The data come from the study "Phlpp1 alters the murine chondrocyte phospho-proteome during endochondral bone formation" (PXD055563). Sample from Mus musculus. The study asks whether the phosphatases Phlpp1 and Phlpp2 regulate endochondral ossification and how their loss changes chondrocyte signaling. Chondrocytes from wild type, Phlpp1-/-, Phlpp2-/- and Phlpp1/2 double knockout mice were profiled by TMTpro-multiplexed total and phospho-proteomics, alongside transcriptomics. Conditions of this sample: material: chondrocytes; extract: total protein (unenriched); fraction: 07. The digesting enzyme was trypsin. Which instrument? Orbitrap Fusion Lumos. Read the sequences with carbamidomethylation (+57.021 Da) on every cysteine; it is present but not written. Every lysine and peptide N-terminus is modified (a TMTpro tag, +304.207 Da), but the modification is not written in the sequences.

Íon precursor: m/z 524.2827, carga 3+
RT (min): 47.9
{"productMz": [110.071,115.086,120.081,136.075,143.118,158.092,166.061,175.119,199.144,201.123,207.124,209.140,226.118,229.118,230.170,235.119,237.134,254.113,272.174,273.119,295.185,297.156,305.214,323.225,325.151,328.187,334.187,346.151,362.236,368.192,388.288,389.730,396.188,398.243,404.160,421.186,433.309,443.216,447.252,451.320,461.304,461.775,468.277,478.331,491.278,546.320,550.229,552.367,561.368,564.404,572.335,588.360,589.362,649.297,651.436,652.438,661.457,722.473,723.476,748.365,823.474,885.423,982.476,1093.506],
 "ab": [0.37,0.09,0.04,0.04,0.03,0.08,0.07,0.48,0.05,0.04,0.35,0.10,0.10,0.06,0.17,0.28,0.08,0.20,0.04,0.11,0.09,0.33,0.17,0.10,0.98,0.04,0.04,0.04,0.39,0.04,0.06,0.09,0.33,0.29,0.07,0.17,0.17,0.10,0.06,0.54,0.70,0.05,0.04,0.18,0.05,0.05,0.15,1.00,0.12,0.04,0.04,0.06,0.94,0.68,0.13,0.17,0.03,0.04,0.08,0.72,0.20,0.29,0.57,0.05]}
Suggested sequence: GVQPHVVEMDR (0.99)
Modified residues: only the fixed ones | Error: +0.3 ppm | Bond coverage: 9 of 10 | Protein: LIM zinc-binding domain-containing Nebulette (Nebl, Q9DC07) | Protein positions: 160-170
Fragment annotation: imm(H) 110.071; y1-NH3 158.092; y1 175.119; int(VV) 199.144; int(VE-CO) 201.123; int(PH-CO) 207.124; int(HV-CO) 209.140; int(QP) 226.118; int(VE) 229.118; int(PH) 235.119; int(HV) 237.134; y2-NH3 273.119; cleaved tag 305.214; y5 2+ 325.151; int(VVE) 328.187; int(PHV) 334.187; b1 362.236; y3-NH3 404.160; y3 421.186; a2 433.309; y7 2+ 443.216; b2 461.304; b6 2+ 461.775; y4 550.229; a3 561.368; b3-NH3 572.335; b3 589.362; y5 649.297; y6 748.365; b5 823.474; y7 885.423; y8 982.476; y9-NH3 1093.506